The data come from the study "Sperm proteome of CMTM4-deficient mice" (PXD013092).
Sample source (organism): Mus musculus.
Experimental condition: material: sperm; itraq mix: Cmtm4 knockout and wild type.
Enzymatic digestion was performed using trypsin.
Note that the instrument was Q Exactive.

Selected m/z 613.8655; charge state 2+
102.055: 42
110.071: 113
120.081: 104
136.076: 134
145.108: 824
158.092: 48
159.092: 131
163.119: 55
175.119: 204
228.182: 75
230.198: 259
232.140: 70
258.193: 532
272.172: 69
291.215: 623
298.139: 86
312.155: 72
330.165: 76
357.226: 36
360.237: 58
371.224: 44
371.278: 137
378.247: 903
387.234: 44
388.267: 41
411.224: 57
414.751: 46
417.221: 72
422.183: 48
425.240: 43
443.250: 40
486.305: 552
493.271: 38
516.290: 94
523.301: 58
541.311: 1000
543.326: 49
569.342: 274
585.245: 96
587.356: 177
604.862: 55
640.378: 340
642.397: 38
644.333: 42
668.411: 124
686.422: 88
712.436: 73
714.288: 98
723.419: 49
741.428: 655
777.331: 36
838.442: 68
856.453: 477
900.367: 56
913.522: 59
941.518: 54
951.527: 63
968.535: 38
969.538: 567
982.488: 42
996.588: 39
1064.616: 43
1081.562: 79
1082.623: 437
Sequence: (itraq4)-IIDTVYSK(itraq4), confident, 99%
Elemental formula: C51[13C]6H95N11[15N]2O16
Matched intensity: 74%
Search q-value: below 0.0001
Protein's organism: Mus musculus
Marked peaks: y3 = 541.311, y2 = 378.247, intact tag = 145.108, y5 = 741.428, y1 = 291.215, y7 = 969.538, b3 = 486.305, b1 = 258.193, y6 = 856.453, y4 = 640.378, b4-18 = 569.342, a1 = 230.198, b4 = 587.356, b2 = 371.278, Imm-Y = 136.076, b5-18 = 668.411, b5 = 686.422, internal-IDT = 330.165, internal-IDT-18 = 312.155, y6-18 = 838.442, y7-18 = 951.527, y2-18 = 360.237, y3-18 = 523.301, precursor-18^2 = 604.862, y5-18 = 723.419